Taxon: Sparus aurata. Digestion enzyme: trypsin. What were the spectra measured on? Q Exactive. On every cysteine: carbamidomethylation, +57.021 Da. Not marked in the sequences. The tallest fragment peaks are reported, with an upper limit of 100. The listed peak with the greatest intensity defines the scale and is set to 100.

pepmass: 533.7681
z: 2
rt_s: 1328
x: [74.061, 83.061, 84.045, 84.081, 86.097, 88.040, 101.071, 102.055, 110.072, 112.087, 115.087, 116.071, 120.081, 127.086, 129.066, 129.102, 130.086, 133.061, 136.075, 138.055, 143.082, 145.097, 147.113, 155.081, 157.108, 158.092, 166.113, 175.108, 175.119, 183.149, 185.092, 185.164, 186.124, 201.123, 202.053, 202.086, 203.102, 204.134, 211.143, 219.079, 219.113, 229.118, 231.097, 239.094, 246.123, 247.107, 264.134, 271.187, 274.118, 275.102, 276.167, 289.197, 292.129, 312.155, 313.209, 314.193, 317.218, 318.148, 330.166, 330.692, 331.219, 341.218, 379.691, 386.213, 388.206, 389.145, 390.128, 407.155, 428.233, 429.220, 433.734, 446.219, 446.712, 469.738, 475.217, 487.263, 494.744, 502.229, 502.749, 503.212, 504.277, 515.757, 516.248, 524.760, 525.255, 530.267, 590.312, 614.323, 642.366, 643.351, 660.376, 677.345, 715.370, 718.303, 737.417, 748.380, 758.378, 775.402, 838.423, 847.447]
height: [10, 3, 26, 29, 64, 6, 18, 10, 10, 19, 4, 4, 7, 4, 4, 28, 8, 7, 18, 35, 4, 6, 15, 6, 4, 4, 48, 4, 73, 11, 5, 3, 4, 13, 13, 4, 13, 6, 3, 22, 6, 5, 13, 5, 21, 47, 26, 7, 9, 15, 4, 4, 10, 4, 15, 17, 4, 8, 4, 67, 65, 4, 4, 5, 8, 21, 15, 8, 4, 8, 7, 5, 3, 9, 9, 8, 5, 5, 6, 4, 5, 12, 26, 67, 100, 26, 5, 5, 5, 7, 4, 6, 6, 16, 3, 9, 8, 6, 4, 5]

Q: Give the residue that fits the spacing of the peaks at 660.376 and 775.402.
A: Taking the difference yields 115.026, in agreement with aspartate (D), residue mass 115.027.

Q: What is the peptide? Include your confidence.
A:
  QYDITDRR (prob. 95%)

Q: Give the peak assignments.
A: 74.06 is immonium T, 84.05 is immonium Q-NH3, 86.10 is immonium L/I, 88.04 is immonium D, 101.07 is a1+, 112.09 is immonium R-NH3, 136.08 is immonium Y, 157.11 is y1-H2O+, 158.09 is y1-NH3+, 175.12 is y1+, 201.12 is int DI-CO, 229.12 is int DI, 264.13 is a2+, 274.12 is b2-H2O+, 275.10 is b2-NH3+, 292.13 is b2+, 312.16 is int DIT-H2O, 313.21 is y2-H2O+, 314.19 is y2-NH3+, 330.17 is int DIT, 330.69 is y5++, 331.22 is y2+, 379.69 is y6-NH3++, 388.21 is y6++, 389.15 is b3-H2O+, 390.13 is b3-NH3+, 407.16 is b3+, 428.23 is y3-H2O+, 429.22 is y3-NH3+, 446.71 is b7++, 469.74 is y7++, 502.23 is b4-H2O+, 503.21 is b4-NH3+, 524.76 is precursor-H2O++, 525.26 is precursor-NH3++, 530.27 is y4-NH3+, 642.37 is y5-H2O+, 643.35 is y5-NH3+, 660.38 is y5+, 718.30 is b6-H2O+, 758.38 is y6-NH3+, 775.40 is y6+

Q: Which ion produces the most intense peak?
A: Assignment for m/z 525.255: precursor-NH3++, i.e. the whole peptide after loss of ammonia.

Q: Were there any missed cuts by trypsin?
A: Cleavage was missed after R7, for a total of 1.

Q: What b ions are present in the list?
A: b2, b3 and b7.

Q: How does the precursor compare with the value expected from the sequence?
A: The deviation from the calculated m/z of 533.7674 is +1.2 ppm.